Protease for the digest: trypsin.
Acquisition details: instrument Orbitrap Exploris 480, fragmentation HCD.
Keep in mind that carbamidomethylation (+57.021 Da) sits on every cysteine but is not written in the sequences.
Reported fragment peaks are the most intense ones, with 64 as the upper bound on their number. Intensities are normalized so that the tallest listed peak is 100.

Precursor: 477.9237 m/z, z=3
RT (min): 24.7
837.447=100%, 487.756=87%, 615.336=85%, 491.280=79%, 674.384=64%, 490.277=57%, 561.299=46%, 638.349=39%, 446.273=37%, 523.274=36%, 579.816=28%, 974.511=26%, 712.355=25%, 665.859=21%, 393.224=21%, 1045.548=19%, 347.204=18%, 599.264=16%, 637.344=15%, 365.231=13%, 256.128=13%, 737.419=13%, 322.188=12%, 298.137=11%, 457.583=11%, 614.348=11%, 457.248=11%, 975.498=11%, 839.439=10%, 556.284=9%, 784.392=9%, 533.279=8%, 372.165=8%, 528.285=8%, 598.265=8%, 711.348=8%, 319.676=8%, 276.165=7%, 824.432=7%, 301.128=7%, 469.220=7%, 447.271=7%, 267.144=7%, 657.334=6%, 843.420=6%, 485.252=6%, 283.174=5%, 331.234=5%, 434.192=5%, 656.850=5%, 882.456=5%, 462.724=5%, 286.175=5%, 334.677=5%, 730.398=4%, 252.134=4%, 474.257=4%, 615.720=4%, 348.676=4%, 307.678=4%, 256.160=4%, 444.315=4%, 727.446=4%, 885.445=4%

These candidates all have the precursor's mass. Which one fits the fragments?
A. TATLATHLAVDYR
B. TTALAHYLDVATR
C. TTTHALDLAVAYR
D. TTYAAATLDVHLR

B, TTALAHYLDVATR. In terms of matched b and y ions, the counts are 7 for A, 13 for B, 2 for C and 2 for D.

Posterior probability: 99%
Assigned peaks: 276.165 is y2, 347.204 is y3, 446.273 is y4, 561.299 is y5, 674.384 is y6, 837.447 is y7, 974.511 is y8, 487.756 is y8++, 1045.548 is y9, 523.274 is y9++, 579.816 is y10++, 615.336 is y11++, 665.859 is y12++, 656.850 is y12-H2O++, 256.128 is b3-H2O, 286.175 is internal TAL, 301.128 is internal HY, 322.188 is internal LAH, 372.165 is internal AHY, 393.224 is internal ALAH, 485.252 is internal LAHY
Probably co-isolated: AGLLEYMR, 2+, precursor 476.75. Ions: 469.220 is y3, 598.265 is y4, 711.348 is y5, 824.432 is y6